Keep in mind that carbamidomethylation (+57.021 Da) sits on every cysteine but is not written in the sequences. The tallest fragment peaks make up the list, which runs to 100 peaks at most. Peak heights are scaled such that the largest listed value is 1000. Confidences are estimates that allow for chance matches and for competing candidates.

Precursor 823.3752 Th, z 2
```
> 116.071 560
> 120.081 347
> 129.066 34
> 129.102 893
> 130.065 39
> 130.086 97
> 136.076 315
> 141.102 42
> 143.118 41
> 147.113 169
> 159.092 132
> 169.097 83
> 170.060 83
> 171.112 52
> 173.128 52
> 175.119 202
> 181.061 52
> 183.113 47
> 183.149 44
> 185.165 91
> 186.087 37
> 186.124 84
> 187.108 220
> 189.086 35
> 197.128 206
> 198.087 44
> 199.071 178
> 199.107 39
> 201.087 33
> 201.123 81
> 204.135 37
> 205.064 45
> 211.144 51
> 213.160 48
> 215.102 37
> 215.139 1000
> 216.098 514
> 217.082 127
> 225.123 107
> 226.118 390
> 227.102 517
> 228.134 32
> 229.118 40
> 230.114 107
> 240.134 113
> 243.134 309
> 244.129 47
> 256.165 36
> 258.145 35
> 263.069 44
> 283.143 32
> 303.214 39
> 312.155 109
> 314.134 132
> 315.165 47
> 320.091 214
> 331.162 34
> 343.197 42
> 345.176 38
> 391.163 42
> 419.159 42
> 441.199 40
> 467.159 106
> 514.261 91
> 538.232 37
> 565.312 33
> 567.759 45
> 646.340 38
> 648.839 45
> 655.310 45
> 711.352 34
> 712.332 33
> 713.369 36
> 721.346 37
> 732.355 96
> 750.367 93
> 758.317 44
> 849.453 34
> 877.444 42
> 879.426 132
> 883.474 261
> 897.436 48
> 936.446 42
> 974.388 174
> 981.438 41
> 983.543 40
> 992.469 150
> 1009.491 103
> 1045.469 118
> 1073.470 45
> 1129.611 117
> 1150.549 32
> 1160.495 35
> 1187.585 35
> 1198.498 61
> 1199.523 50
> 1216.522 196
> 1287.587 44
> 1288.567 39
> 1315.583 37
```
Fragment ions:
116.071 y(1) +P
244.129 y(2) +Q
331.162 y(3) +S
243.134 b(2) +EI
750.367 b(6)
897.436 b(7) +F
1216.522 b(10) +GM[Oxidation]D
1315.583 b(11) +V
226.118 y(2)-H2O
227.102 y(2)-NH3
314.134 y(3)-NH3
225.123 b(2)-H2O
312.155 b(3)-H2O
441.199 b(4)-H2O
732.355 b(6)-H2O
879.426 b(7)-H2O
936.446 b(8)-H2O
215.139 a(2)
1287.587 a(11)
315.165 internal VSQ
320.091 internal GM[Oxidation]D
345.176 internal SEK
419.159 internal GM[Oxidation]DV
467.159 internal FGM[Oxidation]D
120.081 imm F
136.076 imm Y
Putative peptide: EISEKYFGM[Oxidation]DVSQP
Assignment confidence: 99%
PTMs: oxidation on M9
Chemical formula: C72H108N16O26S
Bond coverage: 7 of 13
Source protein: ABC transporter, substrate-binding protein, family 3 (RIL182_00217, C7GCP2)
Residues: 271-284
Species: Roseburia intestinalis

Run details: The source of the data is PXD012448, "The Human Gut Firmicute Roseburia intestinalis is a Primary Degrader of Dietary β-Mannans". Organism of origin: Roseburia intestinalis L1-82. Sample details: strain: L1-82; genome: PRJNA30005; medium: YCFA with 0.5% glucose; time: mid-exponential phase. The protease here was trypsin. Instrument: Q Exactive; fragmentation: HCD.